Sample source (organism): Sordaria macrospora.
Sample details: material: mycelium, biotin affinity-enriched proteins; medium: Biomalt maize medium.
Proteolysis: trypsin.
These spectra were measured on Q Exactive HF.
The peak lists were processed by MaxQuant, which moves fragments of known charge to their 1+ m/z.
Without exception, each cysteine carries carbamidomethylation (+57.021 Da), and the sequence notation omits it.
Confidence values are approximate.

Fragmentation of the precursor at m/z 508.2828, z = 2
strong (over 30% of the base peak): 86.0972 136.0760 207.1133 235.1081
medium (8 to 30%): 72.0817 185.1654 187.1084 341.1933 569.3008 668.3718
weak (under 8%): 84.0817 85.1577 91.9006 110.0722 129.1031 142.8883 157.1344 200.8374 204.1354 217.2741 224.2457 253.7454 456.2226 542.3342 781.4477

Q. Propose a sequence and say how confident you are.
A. YAIVIDHGK, 0.99

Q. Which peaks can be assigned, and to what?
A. immonium L/I = 86.10; immonium Y = 136.08; a2 = 207.11; b2 = 235.11; y2-17 = 187.11; y6 = 668.37; y3 = 341.19; y5 = 569.30; immonium V = 72.08; y7 = 781.45; immonium H = 110.07; immonium K-17 = 84.08; y1-18 = 129.10; y2 = 204.14; y4 = 456.22; b5-18 = 542.33

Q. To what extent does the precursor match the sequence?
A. Against the calculated m/z of 508.2822, the error is +1.2 ppm.

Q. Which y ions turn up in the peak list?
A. y2, y3, y4, y5, y6 and y7.

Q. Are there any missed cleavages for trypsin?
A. No.

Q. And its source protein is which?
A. Thioredoxin peroxidase (SMACR_02880, A0A8S8ZX63), residues 133 to 141.